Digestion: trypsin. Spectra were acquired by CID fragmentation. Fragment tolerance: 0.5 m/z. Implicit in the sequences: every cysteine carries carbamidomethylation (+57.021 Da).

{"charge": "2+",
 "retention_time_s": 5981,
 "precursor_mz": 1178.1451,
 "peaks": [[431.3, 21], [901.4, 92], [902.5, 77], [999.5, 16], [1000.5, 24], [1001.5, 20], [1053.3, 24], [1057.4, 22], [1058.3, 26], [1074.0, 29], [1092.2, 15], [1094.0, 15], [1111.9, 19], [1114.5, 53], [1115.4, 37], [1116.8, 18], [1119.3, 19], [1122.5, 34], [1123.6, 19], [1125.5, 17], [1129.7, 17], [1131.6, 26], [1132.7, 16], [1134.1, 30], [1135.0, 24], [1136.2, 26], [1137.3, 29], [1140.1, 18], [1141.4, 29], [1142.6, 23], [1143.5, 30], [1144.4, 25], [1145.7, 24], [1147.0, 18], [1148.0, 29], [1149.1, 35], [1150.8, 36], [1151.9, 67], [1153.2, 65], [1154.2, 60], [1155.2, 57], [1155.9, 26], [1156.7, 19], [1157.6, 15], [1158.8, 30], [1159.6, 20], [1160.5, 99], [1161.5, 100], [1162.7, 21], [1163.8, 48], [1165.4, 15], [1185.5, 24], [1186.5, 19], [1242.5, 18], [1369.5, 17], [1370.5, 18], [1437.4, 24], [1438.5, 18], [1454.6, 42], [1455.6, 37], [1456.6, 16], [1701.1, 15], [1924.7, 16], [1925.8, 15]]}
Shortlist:
1. ELDALLSDEALANVPFLILGNK: 0.90
Elemental formula: C107H175N25O34
Calculated mass: 2354.2733 Da
Precursor mass error: +1.0 ppm
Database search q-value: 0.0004
Matched peaks:
- y8, 901.4
- y10, 1114.5
- b14, 1454.6
- b14 isotope, 1455.6
- y10 isotope, 1115.4
- y11, 1185.5
- y9, 1000.5
- b10, 1057.4
- y4, 431.3
- y11 isotope, 1186.5
- y13 isotope, 1370.5
- y13, 1369.5
- y19²⁺, 999.5